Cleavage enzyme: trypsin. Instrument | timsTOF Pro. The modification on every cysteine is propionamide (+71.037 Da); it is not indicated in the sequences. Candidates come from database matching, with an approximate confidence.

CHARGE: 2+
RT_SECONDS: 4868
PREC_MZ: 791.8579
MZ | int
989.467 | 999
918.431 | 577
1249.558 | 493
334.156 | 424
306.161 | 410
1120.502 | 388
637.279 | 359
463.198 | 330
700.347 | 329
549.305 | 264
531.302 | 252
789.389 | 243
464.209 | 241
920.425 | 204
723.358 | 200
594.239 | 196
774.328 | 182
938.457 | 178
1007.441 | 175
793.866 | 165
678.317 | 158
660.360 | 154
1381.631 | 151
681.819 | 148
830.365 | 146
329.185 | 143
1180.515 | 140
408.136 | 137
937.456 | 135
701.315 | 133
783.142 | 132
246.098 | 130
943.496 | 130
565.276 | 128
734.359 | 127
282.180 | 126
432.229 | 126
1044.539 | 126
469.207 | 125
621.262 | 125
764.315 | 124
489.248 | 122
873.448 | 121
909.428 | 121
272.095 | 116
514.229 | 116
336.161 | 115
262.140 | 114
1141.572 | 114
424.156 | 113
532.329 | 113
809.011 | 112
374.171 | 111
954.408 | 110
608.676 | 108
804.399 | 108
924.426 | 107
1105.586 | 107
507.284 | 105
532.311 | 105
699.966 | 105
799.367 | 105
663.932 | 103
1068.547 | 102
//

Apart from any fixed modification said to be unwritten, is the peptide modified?
Modifications to report: none.

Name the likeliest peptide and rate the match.
FWEMAEEEGWIR
Reliability: 0.99

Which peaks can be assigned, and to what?
a2 306.161; b2 334.156; b3 463.198; y4 531.302; b4 594.239; y6 789.389; y7 918.431; y8 989.467; y9 1120.502; y10 1249.558

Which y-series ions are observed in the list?
y4, y6, y7, y8, y9 and y10.